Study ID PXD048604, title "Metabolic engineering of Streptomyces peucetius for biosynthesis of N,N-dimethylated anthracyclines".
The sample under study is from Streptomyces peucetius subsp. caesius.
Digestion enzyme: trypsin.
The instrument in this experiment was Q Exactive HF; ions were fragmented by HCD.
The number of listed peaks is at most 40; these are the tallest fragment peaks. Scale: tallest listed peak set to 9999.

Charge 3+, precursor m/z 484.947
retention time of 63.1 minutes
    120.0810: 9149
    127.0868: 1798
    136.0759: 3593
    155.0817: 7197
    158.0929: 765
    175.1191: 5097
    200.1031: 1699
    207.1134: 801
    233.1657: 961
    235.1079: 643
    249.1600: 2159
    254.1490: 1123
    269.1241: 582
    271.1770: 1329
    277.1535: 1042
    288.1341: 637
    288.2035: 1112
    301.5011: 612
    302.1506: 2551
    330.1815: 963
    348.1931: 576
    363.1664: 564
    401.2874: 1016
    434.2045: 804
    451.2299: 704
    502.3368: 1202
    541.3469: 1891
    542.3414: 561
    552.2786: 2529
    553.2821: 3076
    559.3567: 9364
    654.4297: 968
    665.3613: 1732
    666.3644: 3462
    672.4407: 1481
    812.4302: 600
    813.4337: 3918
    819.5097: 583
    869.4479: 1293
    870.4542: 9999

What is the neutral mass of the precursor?
In daltons, 1451.819, from (m/z − 1.00728) × 3.

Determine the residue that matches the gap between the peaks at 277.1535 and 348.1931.
Here the gap is 71.0396, a match for alanine (A) with its residue mass of 71.0371.

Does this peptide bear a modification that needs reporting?
The answer is no.

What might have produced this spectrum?
LYAQASFIGTILR
Match confidence: secure

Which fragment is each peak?
120.08 -> Imm-F, 136.08 -> Imm-Y, 158.09 -> y1-NH3, 175.12 -> y1, 200.10 -> int AQ, 207.11 -> int YA-CO, 235.11 -> int YA, 249.16 -> a2, 271.18 -> y2-NH3, 277.15 -> b2, 288.20 -> y2, 330.18 -> b3-H2O, 348.19 -> b3, 363.17 -> int YAQ, 401.29 -> y3, 434.20 -> int YAQA, 502.34 -> y4, 541.35 -> y5-H2O, 559.36 -> y5, 654.43 -> y6-H2O, 672.44 -> y6, 819.51 -> y7

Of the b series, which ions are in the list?
b2 and b3.

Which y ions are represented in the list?
y1, y2, y3, y4, y5, y6 and y7.